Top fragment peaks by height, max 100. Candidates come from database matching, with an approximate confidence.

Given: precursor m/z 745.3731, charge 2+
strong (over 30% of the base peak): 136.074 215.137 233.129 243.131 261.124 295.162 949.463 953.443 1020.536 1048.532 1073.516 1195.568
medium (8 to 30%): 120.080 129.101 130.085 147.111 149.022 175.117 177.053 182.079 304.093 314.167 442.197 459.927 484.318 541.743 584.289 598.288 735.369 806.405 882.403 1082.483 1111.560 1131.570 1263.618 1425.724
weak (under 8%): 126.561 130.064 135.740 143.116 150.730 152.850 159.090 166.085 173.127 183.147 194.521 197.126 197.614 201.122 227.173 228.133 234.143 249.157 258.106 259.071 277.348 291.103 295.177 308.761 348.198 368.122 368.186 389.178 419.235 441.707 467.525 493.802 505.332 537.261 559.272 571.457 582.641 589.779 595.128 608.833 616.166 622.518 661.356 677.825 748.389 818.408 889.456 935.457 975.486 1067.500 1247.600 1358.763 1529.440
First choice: IEAPIHSSNVM(+15.99)LY
Posterior probability: 99%
Mods: oxidation on M11; Formula: C66H104N16O21S; Theoretical neutral mass: 1488.7283 Da; Precursor error: +2.3 ppm; Bonds covered: 8 of 12; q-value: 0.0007; Order taken from the database: I1-E2, P4-H6, S8-N9
What each peak is: 182.079 y1+, 295.162 y2+, 442.197 y3+, 1247.600 y11+, 243.131 b2+, 314.167 b3+, 661.356 b6+, 748.389 b7+, 949.463 b9+, 1048.532 b10+, 1195.568 b11+, 598.288 b11++, 1131.570 b11-CH4SO+, 589.779 b11-NH3++, 215.137 a2+, 1020.536 a10+, 233.129 int(M(+15.99)L-CO), 261.124 int(M(+15.99)L), 348.198 int(PIH), 419.235 int(APIH), 136.074 Y immonium

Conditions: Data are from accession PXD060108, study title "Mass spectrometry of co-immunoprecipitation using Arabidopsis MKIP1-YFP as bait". The specimen is from Arabidopsis thaliana. Experimental condition: strain: Col-0; extract: anti-YFP co-immunoprecipitate. Protein digestion was performed with trypsin. The peptides were measured on Q Exactive. Multiply charged fragments may be listed at their singly charged m/z, since the data were charge-deconvoluted.